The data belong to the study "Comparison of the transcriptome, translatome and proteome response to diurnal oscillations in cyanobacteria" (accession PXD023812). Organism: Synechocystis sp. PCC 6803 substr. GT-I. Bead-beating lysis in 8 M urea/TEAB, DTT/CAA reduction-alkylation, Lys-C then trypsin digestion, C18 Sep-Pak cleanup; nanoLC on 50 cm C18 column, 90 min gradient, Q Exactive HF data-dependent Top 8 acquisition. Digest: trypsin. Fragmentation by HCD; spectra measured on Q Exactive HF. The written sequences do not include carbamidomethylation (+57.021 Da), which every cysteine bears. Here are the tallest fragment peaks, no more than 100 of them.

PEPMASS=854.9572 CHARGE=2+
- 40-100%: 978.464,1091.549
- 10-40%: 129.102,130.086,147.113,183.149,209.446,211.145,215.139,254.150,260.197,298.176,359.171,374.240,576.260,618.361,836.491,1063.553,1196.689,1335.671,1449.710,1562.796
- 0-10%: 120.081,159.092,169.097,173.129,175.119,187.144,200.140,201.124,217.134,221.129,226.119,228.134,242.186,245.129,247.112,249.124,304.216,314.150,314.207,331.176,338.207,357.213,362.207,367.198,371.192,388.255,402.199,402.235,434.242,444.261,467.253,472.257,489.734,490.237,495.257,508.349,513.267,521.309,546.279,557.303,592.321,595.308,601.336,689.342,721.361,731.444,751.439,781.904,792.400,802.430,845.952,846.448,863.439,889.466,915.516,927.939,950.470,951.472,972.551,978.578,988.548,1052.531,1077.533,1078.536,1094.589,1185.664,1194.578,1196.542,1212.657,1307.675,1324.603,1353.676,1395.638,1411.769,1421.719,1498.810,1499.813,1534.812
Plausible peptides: not identified
Precursor neutral mass: 1707.900 Da